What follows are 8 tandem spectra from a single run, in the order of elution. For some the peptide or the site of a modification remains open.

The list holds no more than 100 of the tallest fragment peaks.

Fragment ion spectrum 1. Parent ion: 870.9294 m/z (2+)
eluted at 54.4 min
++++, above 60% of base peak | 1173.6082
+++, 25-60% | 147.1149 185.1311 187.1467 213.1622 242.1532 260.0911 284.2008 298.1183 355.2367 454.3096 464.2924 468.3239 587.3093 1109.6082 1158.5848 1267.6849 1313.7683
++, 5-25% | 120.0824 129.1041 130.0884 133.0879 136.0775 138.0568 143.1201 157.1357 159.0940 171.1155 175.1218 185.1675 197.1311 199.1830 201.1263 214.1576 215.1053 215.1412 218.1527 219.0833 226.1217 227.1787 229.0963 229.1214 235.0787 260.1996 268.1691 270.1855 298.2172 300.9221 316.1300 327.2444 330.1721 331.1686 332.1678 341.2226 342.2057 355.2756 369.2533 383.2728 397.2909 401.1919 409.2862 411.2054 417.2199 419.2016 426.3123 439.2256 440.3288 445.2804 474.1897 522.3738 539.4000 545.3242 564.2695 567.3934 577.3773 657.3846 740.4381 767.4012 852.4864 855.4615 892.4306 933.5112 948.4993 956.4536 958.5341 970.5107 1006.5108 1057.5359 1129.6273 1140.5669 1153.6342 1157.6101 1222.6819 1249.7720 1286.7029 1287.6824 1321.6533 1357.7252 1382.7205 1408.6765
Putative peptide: IAM[Oxidation]SYTSDDYIGFLK as its M+1 isotope [99%]
Backbone bonds with an ion: 12 of 14
Protein: DUF1456 family protein (C122C_0519, A0A9Q3XU40)
Protein positions: 104-118
Fragment annotation: 120.08 -> Imm-F, 129.10 -> y1-H2O, 130.09 -> y1-NH3, 136.08 -> Imm-Y, 147.11 -> y1, 157.14 -> a2, 185.13 -> b2, 260.20 -> y2, 268.17 -> b3-CH4SO, 332.17 -> b3, 401.19 -> b4-H2O, 419.20 -> b4, 464.29 -> y4, 577.38 -> y5, 740.44 -> y6, 855.46 -> y7, 970.51 -> y8, 1057.54 -> y9, 1140.57 -> y10-H2O, 1158.58 -> y10, 1321.65 -> y11, 1408.68 -> y12

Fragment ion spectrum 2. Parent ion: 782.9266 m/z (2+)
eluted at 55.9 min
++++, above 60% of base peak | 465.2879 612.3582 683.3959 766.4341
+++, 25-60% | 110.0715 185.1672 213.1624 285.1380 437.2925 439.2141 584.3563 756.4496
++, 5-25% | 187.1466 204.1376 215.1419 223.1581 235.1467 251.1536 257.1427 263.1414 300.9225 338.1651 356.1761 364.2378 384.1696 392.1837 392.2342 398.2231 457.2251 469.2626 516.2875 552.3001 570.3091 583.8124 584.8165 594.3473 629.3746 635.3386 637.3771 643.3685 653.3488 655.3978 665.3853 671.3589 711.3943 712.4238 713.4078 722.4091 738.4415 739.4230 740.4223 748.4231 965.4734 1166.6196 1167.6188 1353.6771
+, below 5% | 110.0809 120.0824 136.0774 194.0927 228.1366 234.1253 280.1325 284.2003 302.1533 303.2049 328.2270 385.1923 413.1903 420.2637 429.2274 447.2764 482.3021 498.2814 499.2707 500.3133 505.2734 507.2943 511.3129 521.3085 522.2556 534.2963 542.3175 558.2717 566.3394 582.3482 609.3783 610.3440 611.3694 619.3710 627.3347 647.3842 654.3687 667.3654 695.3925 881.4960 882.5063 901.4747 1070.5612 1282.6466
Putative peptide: IVADPGMVQFGFVGK [35%]
Fragment annotation: 120.08 -> Imm-F, 185.17 -> a2, 204.14 -> y2, 213.16 -> b2, 284.20 -> b3, 303.20 -> y3, 507.29 -> y5, 583.81 -> y11²⁺, 654.37 -> y6, 881.50 -> y8, 882.51 -> y8 iso1, 1166.62 -> y11

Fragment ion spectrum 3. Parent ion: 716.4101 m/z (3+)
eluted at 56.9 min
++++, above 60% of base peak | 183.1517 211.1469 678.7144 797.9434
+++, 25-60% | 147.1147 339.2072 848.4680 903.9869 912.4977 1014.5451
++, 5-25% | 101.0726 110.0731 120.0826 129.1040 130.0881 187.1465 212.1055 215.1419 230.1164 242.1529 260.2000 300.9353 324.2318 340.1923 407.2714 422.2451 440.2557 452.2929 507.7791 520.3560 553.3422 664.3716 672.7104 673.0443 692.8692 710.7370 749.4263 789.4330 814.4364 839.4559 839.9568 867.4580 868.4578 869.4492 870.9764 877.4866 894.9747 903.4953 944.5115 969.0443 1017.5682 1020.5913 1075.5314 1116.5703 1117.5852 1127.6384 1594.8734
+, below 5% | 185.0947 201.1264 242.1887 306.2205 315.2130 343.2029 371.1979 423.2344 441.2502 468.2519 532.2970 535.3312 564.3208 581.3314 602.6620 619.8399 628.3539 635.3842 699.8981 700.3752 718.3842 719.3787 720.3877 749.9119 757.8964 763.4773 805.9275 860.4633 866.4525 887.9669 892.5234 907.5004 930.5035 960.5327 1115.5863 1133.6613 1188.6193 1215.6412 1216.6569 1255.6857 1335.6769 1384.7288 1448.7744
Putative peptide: unknown

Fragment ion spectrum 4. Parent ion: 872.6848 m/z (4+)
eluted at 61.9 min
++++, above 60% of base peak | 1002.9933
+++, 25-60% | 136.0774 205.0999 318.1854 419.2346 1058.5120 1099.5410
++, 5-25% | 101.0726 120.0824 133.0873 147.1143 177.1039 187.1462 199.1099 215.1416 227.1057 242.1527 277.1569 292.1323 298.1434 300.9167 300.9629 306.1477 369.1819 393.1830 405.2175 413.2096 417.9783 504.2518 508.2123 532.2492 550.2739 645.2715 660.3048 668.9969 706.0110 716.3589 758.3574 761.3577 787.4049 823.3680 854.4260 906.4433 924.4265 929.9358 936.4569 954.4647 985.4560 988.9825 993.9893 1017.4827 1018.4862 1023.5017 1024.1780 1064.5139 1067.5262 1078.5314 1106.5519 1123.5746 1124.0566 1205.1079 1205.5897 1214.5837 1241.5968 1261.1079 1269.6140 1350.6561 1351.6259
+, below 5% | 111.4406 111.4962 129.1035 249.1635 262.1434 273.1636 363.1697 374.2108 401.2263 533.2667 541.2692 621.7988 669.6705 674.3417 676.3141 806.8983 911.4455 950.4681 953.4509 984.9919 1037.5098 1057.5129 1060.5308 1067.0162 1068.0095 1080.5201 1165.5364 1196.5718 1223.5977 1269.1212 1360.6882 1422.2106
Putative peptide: GFITPEAAYQYLQPSIDQLHDPMLLHDMDK as its M+1 isotope [95%]
Backbone bonds with an ion: 20 of 29
Fragment annotation: 101.07 -> Imm-Q, 120.08 -> Imm-F, 129.10 -> y1-H2O, 136.08 -> Imm-Y, 147.11 -> y1, 177.10 -> a2, 187.15 -> internal IT-CO, 199.11 -> internal TP, 205.10 -> b2, 215.14 -> internal IT, 227.11 -> internal PE, 242.15 -> internal LQ, 249.16 -> internal YL-CO, 262.14 -> y2, 277.16 -> internal YL, 292.13 -> internal YQ, 298.14 -> internal PEA, 306.15 -> internal AAY, 318.19 -> b3, 363.17 -> internal AYQ, 369.18 -> internal PEAA, 393.18 -> y3, 401.23 -> b4-H2O, 405.22 -> internal QYL, 413.21 -> internal PSID, 419.23 -> b4, 508.21 -> y4, 532.25 -> internal PEAAY, 541.27 -> y9-H2O²⁺, 550.27 -> y9²⁺, 645.27 -> y5, 660.30 -> internal PEAAYQ, 669.00 -> y17³⁺, 676.31 -> y11²⁺, 716.36 -> b7, 758.36 -> y6, 787.40 -> b8, 854.43 -> y7-NH3, 950.47 -> b9, 954.46 -> y16²⁺, 985.46 -> y8-NH3, 993.99 -> y17-H2O²⁺, 1002.99 -> y17²⁺, 1023.50 -> y26³⁺, 1058.51 -> y18-NH3²⁺, 1060.53 -> b10-H2O, 1067.02 -> y18²⁺, 1067.53 -> y18²⁺ iso1, 1078.53 -> b10, 1099.54 -> y9, 1123.57 -> y19²⁺, 1196.57 -> y20-NH3²⁺, 1205.11 -> y20²⁺, 1214.58 -> y10, 1223.60 -> b11-H2O, 1241.60 -> b11, 1269.12 -> y21²⁺, 1269.61 -> y21²⁺ iso1, 1350.66 -> y22²⁺, 1351.63 -> y11

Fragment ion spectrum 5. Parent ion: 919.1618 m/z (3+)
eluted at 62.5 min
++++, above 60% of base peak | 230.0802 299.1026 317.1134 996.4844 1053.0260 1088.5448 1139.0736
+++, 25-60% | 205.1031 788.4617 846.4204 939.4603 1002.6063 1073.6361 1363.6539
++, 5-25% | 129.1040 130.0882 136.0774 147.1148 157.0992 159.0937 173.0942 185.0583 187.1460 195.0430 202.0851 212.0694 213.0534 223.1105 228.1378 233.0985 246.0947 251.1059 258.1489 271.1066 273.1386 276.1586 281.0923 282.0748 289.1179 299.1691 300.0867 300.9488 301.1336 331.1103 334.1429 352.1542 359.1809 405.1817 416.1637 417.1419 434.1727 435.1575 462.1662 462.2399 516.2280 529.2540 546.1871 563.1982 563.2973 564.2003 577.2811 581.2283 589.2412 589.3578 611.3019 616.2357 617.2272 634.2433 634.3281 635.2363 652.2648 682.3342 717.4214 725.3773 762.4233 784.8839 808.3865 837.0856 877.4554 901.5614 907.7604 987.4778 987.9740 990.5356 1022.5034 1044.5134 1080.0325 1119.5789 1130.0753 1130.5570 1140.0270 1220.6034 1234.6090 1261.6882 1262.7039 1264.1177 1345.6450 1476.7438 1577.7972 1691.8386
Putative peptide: TMGSGITIAHAANLDDIATIAQSELLK as its M+1 isotope [90%]
Backbone bonds with an ion: 10 of 26
Protein: tRNA pseudouridine synthase B (truB, A0A9Q3XSH1)
Protein positions: 206-232
Fragment annotation: 129.10 -> y1-H2O, 130.09 -> y1-NH3, 147.11 -> y1, 187.15 -> y3²⁺, 205.10 -> a2, 233.10 -> b2, 416.16 -> b5-H2O, 434.17 -> b5, 529.25 -> b6-H2O, 589.36 -> y5, 717.42 -> y6, 784.88 -> b16²⁺, 788.46 -> y7, 1002.61 -> y9, 1073.64 -> y10, 1261.69 -> y25²⁺

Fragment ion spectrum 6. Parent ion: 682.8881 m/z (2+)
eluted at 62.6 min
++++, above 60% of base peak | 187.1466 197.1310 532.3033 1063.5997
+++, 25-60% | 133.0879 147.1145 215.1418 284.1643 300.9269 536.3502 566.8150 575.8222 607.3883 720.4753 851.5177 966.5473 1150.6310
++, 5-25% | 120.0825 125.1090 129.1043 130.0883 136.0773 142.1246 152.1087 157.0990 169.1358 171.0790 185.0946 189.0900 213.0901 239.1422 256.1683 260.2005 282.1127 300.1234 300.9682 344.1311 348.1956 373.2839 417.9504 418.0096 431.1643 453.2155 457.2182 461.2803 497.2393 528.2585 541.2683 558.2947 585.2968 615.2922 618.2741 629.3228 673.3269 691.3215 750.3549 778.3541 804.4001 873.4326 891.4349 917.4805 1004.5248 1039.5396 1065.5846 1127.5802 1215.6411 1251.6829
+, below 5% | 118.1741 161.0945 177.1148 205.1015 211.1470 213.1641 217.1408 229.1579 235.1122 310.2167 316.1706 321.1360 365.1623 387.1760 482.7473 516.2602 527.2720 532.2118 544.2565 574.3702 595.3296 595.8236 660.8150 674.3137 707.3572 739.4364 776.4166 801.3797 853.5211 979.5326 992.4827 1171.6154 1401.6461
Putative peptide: LTSPDMLAYLLK [99%]
Backbone bonds with an ion: 11 of 11
Peptide ends: one end was not made by the enzyme
Fragment annotation: 129.10 -> y1-H2O, 130.09 -> y1-NH3, 136.08 -> Imm-Y, 147.11 -> y1, 157.10 -> internal SP-CO, 161.09 -> internal TS-CO, 171.08 -> internal TS-H2O, 185.09 -> internal SP, 187.15 -> a2, 189.09 -> internal TS, 197.13 -> b2-H2O, 213.09 -> internal PD, 215.14 -> b2, 235.11 -> internal AY, 260.20 -> y2, 282.11 -> internal SPD-H2O, 284.16 -> b3-H2O, 300.12 -> internal SPD, 316.17 -> internal MLA, 344.13 -> internal PDM, 348.20 -> internal LAY, 373.28 -> y3, 431.16 -> internal SPDM, 457.22 -> internal PDML, 461.28 -> internal LAYL, 528.26 -> internal PDMLA, 532.30 -> y9²⁺, 536.35 -> y4, 566.82 -> y10-H2O²⁺, 575.82 -> y10²⁺, 607.39 -> y5, 691.32 -> internal PDMLAY, 720.48 -> y6, 851.52 -> y7, 966.55 -> y8, 992.48 -> b9, 1063.60 -> y9, 1150.63 -> y10, 1251.68 -> y11

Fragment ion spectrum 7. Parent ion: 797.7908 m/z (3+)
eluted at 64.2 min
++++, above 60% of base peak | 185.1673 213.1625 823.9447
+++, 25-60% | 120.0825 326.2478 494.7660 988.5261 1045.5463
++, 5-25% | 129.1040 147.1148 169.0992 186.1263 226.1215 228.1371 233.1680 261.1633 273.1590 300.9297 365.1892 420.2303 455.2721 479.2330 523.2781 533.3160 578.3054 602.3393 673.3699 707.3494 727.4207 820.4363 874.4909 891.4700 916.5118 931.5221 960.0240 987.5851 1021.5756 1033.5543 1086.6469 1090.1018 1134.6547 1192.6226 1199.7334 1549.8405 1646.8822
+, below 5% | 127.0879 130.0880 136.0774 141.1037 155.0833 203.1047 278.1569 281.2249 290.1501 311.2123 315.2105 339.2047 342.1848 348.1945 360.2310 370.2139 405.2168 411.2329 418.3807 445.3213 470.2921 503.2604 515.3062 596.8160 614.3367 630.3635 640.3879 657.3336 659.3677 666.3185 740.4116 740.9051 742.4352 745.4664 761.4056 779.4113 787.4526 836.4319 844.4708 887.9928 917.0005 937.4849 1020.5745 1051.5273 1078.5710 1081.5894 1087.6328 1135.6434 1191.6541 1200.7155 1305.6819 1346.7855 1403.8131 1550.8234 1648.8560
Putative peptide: LVLFSGKPPFLFGPALEVNSMK [99%]
Backbone bonds with an ion: 20 of 21
Peptide ends: one end was not made by the enzyme
Fragment annotation: 120.08 -> Imm-F, 127.09 -> internal GP-CO, 129.10 -> y1-H2O, 130.09 -> y1-NH3, 141.10 -> internal PA-CO, 147.11 -> y1, 155.08 -> internal GP, 169.10 -> internal PA, 185.17 -> a2, 186.13 -> internal GK, 213.16 -> b2, 226.12 -> internal GPA, 233.17 -> internal LF-CO, 261.16 -> internal LF, 273.16 -> internal SGK, 278.16 -> y2, 326.25 -> b3, 339.20 -> internal GPAL, 342.18 -> internal PPF, 348.19 -> internal LFS, 360.23 -> internal VLF, 365.19 -> y3, 370.21 -> internal SGKP, 405.22 -> internal LFSG, 420.23 -> internal FSGK, 455.27 -> internal PPFL, 470.29 -> b9²⁺, 479.23 -> y4, 494.77 -> y9²⁺, 523.28 -> y10²⁺, 578.31 -> y5, 596.82 -> y11²⁺, 602.34 -> internal PPFLF, 659.37 -> internal PPFLFG, 707.35 -> y6, 742.44 -> b14-NH3²⁺, 745.47 -> b7, 820.44 -> y7, 823.94 -> y15²⁺, 887.99 -> y16²⁺, 891.47 -> y8, 916.51 -> y17²⁺, 960.02 -> y18²⁺, 988.53 -> y9, 1033.55 -> y19²⁺, 1045.55 -> y10, 1081.59 -> y20-NH3²⁺, 1086.65 -> b10, 1090.10 -> y20²⁺, 1192.62 -> y11, 1199.73 -> b11, 1403.81 -> b13, 1549.84 -> y14, 1646.88 -> y15

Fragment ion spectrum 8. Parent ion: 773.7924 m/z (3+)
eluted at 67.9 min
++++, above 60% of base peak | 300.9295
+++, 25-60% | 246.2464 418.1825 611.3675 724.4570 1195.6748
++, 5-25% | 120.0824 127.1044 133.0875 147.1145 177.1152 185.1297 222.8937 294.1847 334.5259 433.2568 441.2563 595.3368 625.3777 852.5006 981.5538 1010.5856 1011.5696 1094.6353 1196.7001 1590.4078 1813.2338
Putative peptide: RVNQILGTQLTLENIALFFK as its M+1 isotope [99%]
Backbone bonds with an ion: 11 of 19
Fragment annotation: 120.08 -> Imm-F, 147.11 -> y1, 185.13 -> internal IA, 294.18 -> y2, 433.26 -> b8-NH3²⁺, 441.26 -> y3, 611.37 -> b5, 625.38 -> y5, 724.46 -> b6, 852.50 -> y7, 981.55 -> y8, 1010.59 -> b9, 1094.64 -> y9, 1195.67 -> y10

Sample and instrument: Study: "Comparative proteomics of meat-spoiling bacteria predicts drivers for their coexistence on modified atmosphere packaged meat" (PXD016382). Sample details: material: bacterial cells; medium: meat simulation medium; time: exponential growth phase. Enzyme: trypsin. The peptide ions were fragmented by HCD; the mass spectrometer was Q Exactive HF-X.